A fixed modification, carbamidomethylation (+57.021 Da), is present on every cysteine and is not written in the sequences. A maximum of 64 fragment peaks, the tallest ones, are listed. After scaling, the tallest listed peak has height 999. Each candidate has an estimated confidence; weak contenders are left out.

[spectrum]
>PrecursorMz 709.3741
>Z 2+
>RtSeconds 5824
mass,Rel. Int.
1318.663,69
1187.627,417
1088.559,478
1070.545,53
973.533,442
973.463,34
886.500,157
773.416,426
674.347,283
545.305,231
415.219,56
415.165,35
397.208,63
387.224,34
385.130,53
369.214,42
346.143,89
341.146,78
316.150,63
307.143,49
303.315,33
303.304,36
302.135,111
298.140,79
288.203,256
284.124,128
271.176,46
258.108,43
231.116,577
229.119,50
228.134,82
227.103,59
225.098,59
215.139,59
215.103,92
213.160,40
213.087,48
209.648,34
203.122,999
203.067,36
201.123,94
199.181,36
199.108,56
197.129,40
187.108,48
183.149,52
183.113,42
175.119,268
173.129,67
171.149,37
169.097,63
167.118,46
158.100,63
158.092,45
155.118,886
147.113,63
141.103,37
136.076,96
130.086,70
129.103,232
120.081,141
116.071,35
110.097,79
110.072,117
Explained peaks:
175.119: y1
288.203: y2
545.305: y4
674.347: y5
773.416: y6
886.500: y7
973.533: y8
1088.559: y9
1187.627: y10
1318.663: y11
231.116: b2
158.092: y1-17
271.176: y2-17
1070.545: y9-18
203.122: a2
173.129: internal-SL-28
183.113: internal-SL-18
187.108: internal-VD-28
201.123: internal-SL
203.067: internal-DS
213.160: internal-LV
215.103: internal-VD
229.119: internal-VE
258.108: internal-EQ
284.124: internal-VDS-18
298.140: internal-DSL-18
302.135: internal-VDS
316.150: internal-DSL
346.143: internal-MVD
415.219: internal-VDSL
Assignment: VMVDSLVEQEIR (firm)
Mods: none | Elemental formula: C60H104N16O21S | Intensity explained: 66% | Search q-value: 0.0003 | Stretches of unproven order: Q9-E10

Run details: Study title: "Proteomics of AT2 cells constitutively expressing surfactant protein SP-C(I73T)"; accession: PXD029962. Organism of origin: Mus musculus. Proteomic comparison of isolated lung alveolar type 2 cells from postnatal day 21 mice. Mice carry the surfactant protein C I73T knock-in mutation, with or without AT2-specific Emc3 deletion, and are compared with controls. The aim is to see how Emc3 loss changes the proteome altered by the mutation. Sample conditions: strain: C57BL/6J; material: isolated lung alveolar type 2 cells; genotype: Sftpc I73T knock-in (I73T/CreERT). Proteolysis was carried out with trypsin. Mass spectrometer: Q Exactive HF. Fragmentation method: HCD.